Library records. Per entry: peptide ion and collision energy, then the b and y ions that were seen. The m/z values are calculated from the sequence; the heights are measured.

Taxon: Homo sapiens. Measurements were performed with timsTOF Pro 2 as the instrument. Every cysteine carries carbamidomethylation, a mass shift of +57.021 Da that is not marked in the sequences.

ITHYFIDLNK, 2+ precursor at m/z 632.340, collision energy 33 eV
215.139	45	b2
352.198	27	b3
374.240	67	y3
489.267	71	y4
515.261	41	b4
602.351	74	y5
662.330	65	b5
749.419	93	y6
890.441	76	b7
912.483	55	y7
1049.542	100	y8
1117.568	46	b9
1150.589	13	y9

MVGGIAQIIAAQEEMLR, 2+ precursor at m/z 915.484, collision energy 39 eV
288.203	100	y2
345.159	31	b4
419.243	56	y3
458.243	50	b5
529.280	29	b6
548.286	44	y4
657.339	55	b7
677.329	64	y5
770.423	90	b8
805.387	25	y6
876.424	57	y7
883.507	74	b9
947.461	65	y8
954.544	59	b10
1025.581	34	b11
1060.546	85	y9
1153.640	28	b12
1173.630	82	y10
1282.682	69	b13
1301.688	30	y11
1372.725	10	y12

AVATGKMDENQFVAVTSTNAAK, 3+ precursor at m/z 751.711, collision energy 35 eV
218.150	5	y2
242.150	6	b3
289.187	3	y3
343.198	6	b4
396.217	4	y8++
403.230	3	y4
431.735	2	y9++
481.269	5	y10++
504.278	10	y5
509.237	7	b10++
528.314	3	b6
554.803	6	y11++
573.266	35	b11++
591.310	18	y6
646.801	29	b12++
659.354	4	b7
675.854	3	y13++
692.357	63	y7
696.335	10	b13++
731.853	8	b14++
740.376	4	y14++
774.381	7	b8
781.388	2	b15++
791.426	37	y8
797.889	1	y15++
831.911	2	b16++
862.463	100	y9
863.409	2	y16++
875.427	1	b17++
903.424	3	b9
927.457	2	y17++
955.967	2	y18++
961.531	35	y10
1006.491	6	y19++
1017.467	6	b10
1018.491	1	b20++
1042.010	13	y20++
1054.010	5	b21++
1108.600	12	y11
1145.526	16	b11
1236.658	1	y12
1292.594	5	b12
1350.701	2	y13
1391.662	3	b13
1462.699	2	b14
1594.771	1	y15

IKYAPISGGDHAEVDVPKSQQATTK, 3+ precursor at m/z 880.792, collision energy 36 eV
242.186	61	b2
405.250	74	b3
476.287	93	b4
494.775	88	y9++
544.309	98	y10++
605.814	71	b12++
651.357	51	y12++
670.336	54	b13++
686.424	77	b6
719.870	89	b14++
777.383	93	b15++
819.926	32	y15++
826.918	71	b16++
875.444	11	b17++
891.489	51	y8
934.461	81	y18++
977.977	47	y19++
988.542	100	y9
1083.045	54	y21++
1118.564	79	y22++
1200.095	62	y23++
1202.638	33	y11
1264.143	60	y24++